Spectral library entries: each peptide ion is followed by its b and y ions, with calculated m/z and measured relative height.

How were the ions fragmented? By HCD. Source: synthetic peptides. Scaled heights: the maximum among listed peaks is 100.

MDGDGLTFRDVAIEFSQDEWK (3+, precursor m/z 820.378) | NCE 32
147.113 51 y1
247.075 70 b2
304.096 13 b3
333.192 97 y2
419.123 27 b4
462.235 33 y3
554.740 22 b10^2+
577.262 37 y4
589.229 17 b6
639.793 9 b12^2+
705.320 20 y5
792.352 86 y6
885.428 15 y14^2+
935.952 52 y15^2+
939.421 100 y7
992.494 26 y16^2+
1021.005 40 y17^2+
1068.463 96 y8
1078.518 14 y18^2+
1107.029 47 y19^2+
1108.473 25 b10
1164.543 53 y20^2+
1181.547 29 y9
1207.541 13 b11
1252.584 24 y10
1278.578 63 b12
1391.662 11 b13
1520.705 9 b14

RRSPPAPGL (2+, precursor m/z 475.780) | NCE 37
132.102 4 y1
189.123 5 y2
286.176 100 y3
297.677 21 b5^2+
313.210 5 b2
333.196 22 b6^2+
357.213 5 y4
381.722 9 b7^2+
400.242 3 b3
410.233 11 b8^2+
454.266 4 y5
551.319 41 y6
594.347 6 b5
665.384 21 b6
794.452 2 y8
819.458 2 b8

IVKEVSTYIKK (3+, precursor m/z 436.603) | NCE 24
147.113 7 y1
213.160 14 b2
275.208 7 y2
276.181 6 y4^2+
285.186 1 b5^2+
326.705 7 y5^2+
328.703 3 b6^2+
370.221 9 y6^2+
379.226 1 b7^2+
388.292 12 y3
419.755 3 y7^2+
470.297 3 b4
484.277 5 y8^2+
548.324 100 y9^2+
551.355 20 y4
569.366 5 b5
597.858 60 y10^2+
652.403 13 y5
656.398 5 b6
739.435 10 y6
757.445 5 b7
838.503 4 y7
920.509 2 b8
967.546 10 y8
1033.593 1 b9

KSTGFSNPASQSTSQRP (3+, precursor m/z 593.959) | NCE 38
116.071 9 y1
216.134 3 b2
272.172 8 y2
317.182 1 b3
361.677 4 b7^2+
374.203 5 b4
400.230 7 y3
410.203 6 b8^2+
487.262 23 y4
489.238 2 b10^2+
521.272 11 b5
529.765 3 y10^2+
588.310 30 y5
608.304 7 b6
675.342 53 y6
722.347 100 b7
803.401 19 y7
890.433 69 y8
961.470 6 y9
977.469 2 b10
1058.522 2 y10

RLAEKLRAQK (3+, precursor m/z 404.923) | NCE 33
147.113 37 y1
270.192 31 b2
299.687 3 b5^2+
308.200 6 y5^2+
341.230 70 b3
346.208 5 y3
356.229 15 b6^2+
372.248 11 y6^2+
434.280 39 b7^2+
469.798 47 b8^2+
470.272 99 b4
472.288 7 y8^2+
502.310 26 y4
528.830 8 y9^2+
533.828 100 b9^2+
598.367 82 b5
615.394 61 y5
711.451 8 b6
743.489 14 y6
872.531 5 y7
943.568 6 y8

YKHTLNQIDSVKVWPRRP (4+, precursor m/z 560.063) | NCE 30
116.071 3 y1
292.166 10 b2
375.561 3 y9^3+
379.203 3 b6^2+
413.903 5 y10^3+
429.224 3 b3
443.233 15 b7^2+
451.598 3 y11^3+
469.788 5 y7^2+
499.775 8 b8^2+
530.272 3 b4
532.299 5 y13^3+
557.288 5 b9^2+
562.838 25 y9^2+
569.993 3 y14^3+
603.676 5 y15^3+
620.352 100 y10^2+
643.356 18 b5
649.362 33 y16^3+
676.893 30 y11^2+
740.923 10 y12^2+
757.399 2 b6
797.944 8 y13^2+
854.486 3 y14^2+
885.458 7 b7
905.010 3 y15^2+

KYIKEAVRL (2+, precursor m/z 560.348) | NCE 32
288.203 2 y2
292.166 12 b2
358.227 9 y6^2+
405.250 17 b3
414.769 3 y7^2+
458.309 21 y4
494.801 7 b8^2+
496.300 19 y8^2+
533.345 3 b4
587.351 47 y5
715.446 100 y6
828.530 95 y7
832.493 2 b7
991.594 67 y8